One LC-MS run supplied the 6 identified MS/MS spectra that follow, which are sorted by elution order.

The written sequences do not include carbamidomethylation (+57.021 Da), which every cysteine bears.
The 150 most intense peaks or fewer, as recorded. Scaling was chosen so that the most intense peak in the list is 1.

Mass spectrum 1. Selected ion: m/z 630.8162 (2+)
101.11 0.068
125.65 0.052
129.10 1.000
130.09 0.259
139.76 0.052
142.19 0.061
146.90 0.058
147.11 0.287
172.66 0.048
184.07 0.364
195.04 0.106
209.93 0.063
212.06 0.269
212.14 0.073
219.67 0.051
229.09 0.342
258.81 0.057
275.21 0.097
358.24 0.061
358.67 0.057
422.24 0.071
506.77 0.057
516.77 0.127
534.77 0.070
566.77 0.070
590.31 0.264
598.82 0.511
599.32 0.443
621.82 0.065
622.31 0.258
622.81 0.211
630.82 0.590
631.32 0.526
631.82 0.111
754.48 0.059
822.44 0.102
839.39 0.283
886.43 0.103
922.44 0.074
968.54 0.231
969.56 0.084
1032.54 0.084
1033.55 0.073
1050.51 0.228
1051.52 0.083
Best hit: NNPDRLEM(+15.99)KK - fairly high, 90%
Peak labels:
immonium K 101.11
y1-18 129.10
y1-17 130.09
y1 147.11
b2-17 212.06
b2 229.09
y2 275.21
y3 422.24
y8^2 516.77
precursor-64^2 598.82
precursor-64^2+i 599.32
precursor-17^2 622.31
precursor-17^2+i 622.81
precursor^2 630.82
precursor^2+i 631.32
precursor^2+2i 631.82
b7 839.39
y8-64 968.54
y8 1032.54
y8+i 1033.55

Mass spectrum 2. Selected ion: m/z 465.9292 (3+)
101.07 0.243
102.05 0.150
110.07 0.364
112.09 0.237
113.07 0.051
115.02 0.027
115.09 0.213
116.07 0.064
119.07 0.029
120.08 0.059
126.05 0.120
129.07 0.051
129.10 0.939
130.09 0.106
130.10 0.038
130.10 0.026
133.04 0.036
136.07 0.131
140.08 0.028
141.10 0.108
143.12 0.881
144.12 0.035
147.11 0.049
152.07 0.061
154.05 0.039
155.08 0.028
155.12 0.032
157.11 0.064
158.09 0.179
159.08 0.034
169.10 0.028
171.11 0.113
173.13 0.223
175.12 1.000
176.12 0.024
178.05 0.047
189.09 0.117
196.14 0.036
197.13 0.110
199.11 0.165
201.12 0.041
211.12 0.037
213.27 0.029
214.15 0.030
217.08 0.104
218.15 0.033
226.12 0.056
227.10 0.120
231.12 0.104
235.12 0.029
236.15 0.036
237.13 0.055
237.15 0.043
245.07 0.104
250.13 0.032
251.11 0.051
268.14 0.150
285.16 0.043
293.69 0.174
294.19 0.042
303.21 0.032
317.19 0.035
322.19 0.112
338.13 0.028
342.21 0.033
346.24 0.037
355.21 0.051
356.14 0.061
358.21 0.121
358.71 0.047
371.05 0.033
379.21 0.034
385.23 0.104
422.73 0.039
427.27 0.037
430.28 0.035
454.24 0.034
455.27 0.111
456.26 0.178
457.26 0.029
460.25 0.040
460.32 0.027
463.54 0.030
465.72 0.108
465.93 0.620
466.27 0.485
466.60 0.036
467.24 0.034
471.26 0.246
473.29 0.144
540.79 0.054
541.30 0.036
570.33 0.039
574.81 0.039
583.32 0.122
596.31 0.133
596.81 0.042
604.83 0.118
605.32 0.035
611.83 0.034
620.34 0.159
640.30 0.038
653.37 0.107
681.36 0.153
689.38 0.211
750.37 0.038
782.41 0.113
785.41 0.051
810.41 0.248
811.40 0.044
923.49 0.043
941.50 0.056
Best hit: GLQRPEEIAARR - high, 99%
Peak labels:
immonium Q 101.07
immonium E 102.05
immonium R-17 112.09
a2 143.12
a2+i 144.12
y1-18 157.11
y1-17 158.09
b2 171.11
y1 175.12
y1+i 176.12
y4^2 237.15
y5^2 293.69
y5^2+i 294.19
int(PEE-18) 338.13
int(PEE) 356.14
y6^2 358.21
y6^2+i 358.71
y3-17 385.23
y7^2 422.73
a4 427.27
b4 455.27
y4-17 456.26
precursor-17^3 460.25
precursor^3 465.93
y8^2 471.26
y4 473.29
y9-17^2 540.79
y10-17^2 604.83
a6 653.37
b6 681.36
a7 782.41
b7 810.41
b7+i 811.40
b8 923.49
y8 941.50

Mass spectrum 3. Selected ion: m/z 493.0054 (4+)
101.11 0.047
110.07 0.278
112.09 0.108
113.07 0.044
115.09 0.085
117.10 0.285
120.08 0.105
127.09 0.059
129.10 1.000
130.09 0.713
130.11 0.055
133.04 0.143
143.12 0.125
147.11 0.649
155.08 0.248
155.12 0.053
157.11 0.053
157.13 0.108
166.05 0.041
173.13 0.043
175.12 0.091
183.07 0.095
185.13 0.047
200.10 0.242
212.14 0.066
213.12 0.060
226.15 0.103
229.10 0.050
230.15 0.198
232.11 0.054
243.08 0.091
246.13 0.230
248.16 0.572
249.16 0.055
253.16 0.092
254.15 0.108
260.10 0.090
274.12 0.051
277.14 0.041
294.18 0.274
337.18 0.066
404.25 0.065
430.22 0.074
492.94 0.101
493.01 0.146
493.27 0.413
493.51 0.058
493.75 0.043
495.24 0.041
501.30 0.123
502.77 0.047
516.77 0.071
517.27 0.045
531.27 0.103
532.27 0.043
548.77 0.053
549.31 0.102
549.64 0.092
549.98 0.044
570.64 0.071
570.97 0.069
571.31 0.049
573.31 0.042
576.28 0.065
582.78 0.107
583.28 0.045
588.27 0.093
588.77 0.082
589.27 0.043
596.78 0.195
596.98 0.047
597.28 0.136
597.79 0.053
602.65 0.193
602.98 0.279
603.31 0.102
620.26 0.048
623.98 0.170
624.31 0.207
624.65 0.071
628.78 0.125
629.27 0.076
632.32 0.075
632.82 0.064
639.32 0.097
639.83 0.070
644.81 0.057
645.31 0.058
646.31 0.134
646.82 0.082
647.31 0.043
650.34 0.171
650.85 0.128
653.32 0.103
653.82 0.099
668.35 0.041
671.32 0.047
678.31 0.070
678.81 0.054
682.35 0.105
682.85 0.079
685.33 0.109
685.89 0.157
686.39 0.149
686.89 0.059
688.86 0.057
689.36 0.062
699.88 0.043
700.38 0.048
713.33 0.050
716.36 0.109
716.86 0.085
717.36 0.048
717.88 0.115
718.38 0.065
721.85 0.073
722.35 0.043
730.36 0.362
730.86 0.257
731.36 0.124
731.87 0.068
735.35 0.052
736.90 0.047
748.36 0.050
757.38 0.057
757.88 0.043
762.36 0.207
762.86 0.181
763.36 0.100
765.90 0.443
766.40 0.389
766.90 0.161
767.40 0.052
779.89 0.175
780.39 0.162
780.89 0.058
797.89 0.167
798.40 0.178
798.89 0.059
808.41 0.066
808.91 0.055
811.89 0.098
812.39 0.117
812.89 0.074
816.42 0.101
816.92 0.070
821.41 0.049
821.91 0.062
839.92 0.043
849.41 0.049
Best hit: VCLREM(+15.99)AHRGELPGVTK - high, 99%
Peak labels:
immonium K 101.11
immonium H 110.07
immonium R-17 112.09
y1-18 129.10
y1-17 130.09
y1-18+i 130.11
immonium C(cam) 133.04
y1 147.11
y2-18 230.15
a2 232.11
y2 248.16
y2+i 249.16
int(PGV) 254.15
b2 260.10
y4 404.25
int(CLR) 430.22
precursor^4 493.01
y5 501.30
y15^3 570.64
y15^3+i 570.97
y15^3+2i 571.31
b9-18^2 576.28
y16^3 623.98
y16^3+i 624.31
y16^3+2i 624.65
b11^2 678.31
b11^2+i 678.81
b14^2 811.89
b14^2+i 812.39
b14^2+2i 812.89

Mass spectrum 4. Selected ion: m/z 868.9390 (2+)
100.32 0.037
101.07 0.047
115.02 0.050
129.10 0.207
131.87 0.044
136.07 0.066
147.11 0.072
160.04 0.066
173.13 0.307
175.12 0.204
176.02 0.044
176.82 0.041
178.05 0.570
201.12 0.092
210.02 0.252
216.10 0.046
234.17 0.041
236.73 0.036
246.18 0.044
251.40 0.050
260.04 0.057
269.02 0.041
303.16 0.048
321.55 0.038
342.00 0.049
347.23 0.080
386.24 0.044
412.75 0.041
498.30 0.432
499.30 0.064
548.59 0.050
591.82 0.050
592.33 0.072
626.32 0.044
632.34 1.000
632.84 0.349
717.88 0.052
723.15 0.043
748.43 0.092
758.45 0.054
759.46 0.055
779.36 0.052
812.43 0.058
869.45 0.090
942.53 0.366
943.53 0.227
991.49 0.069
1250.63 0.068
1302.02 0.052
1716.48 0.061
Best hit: TVASQMKDATGNSVTVK - fairly high, 90%
Peak labels:
immonium Q 101.07
y1-18 129.10
y1 147.11
a2 173.13
b2 201.12
y2 246.18
y3 347.23
y10 991.49
y12 1250.63

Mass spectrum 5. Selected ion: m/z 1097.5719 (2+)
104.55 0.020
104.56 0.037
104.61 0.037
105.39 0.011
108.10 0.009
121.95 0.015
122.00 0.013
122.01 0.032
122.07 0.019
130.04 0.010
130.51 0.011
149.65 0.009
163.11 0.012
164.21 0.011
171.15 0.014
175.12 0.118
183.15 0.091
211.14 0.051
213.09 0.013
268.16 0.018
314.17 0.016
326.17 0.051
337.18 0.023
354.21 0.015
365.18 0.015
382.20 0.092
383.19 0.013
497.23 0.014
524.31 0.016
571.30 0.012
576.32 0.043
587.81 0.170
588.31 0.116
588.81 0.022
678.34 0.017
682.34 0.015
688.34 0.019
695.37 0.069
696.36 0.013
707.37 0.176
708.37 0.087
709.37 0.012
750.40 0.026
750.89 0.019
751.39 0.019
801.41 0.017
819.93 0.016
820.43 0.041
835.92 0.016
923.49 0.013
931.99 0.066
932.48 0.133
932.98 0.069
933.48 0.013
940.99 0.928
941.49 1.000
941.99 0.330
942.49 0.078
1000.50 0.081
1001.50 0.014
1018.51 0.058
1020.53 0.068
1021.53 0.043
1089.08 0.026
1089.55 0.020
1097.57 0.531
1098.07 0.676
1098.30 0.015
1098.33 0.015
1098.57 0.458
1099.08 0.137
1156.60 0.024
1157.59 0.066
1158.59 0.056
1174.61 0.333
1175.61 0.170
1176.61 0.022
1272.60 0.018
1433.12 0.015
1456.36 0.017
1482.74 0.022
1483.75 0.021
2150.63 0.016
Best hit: VVDPLGNPIDGLGEIETSGRR - fairly high, 90%
Peak labels:
a2 171.15
y1 175.12
int(PL-28) 183.15
int(PL) 211.14
int(DP) 213.09
int(PLG) 268.16
b3 314.17
int(DPL) 326.17
int(PLGN) 382.20
int(DPLG) 383.19
b5 524.31
y5 576.32
y11^2 587.81
y11^2+i 588.31
y11^2+2i 588.81
b7-17 678.34
y6-17 688.34
b7 695.37
y14^2 750.40
y14^2+i 750.89
y14^2+2i 751.39
y7-17 801.41
y16^2 835.92
y18-18^2 931.99
y18-17^2 932.48
y18-17^2+i 932.98
y18-17^2+2i 933.48
y18^2 940.99
y18^2+i 941.49
y18^2+2i 941.99
y18^2+3i 942.49
b10 1020.53
b10+i 1021.53
precursor^2 1097.57
precursor^2+i 1098.07
precursor^2+2i 1098.57
precursor^2+3i 1099.08
y11-18 1156.60
y11-17 1157.59
y11-17+i 1158.59
y11 1174.61
y11+i 1175.61
y11+2i 1176.61
y12-17 1272.60
y14-17 1482.74
y14-17+i 1483.75

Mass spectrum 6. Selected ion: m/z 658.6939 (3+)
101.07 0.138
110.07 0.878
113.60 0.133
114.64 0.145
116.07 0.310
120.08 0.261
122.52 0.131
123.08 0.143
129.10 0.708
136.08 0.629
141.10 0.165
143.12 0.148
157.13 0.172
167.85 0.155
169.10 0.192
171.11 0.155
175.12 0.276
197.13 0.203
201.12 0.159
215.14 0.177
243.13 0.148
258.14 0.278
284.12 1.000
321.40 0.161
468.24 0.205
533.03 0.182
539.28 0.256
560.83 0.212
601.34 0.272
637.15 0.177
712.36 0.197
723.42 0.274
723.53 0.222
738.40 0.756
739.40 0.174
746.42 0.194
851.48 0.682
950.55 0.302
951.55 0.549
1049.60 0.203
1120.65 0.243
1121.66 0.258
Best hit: SGLEPADLAAVVLHQANLR - fairly high, 90%
Peak labels:
immonium Q 101.07
immonium H 110.07
y1 175.12
b3 258.14
int(PAD) 284.12
int(PADLA) 468.24
int(PADLAA) 539.28
y10^2 560.83
y5 601.34
y6 738.40
y6+i 739.40
y7 851.48
y8 950.55
y9 1049.60
y10 1120.65
y10+i 1121.66

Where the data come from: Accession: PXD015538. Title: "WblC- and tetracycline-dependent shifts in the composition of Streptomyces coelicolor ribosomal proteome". The biological material was derived from Streptomyces coelicolor A3(2). Experimental condition: strain: A3(2); material: 70S ribosome fraction; genotype: wblC deletion mutant; treatment: tetracycline; dose: 0.25 µg/ml; time: 2 h. Proteins were proteolysed with trypsin. The peptide ions were fragmented by HCD; the mass spectrometer was Q Exactive.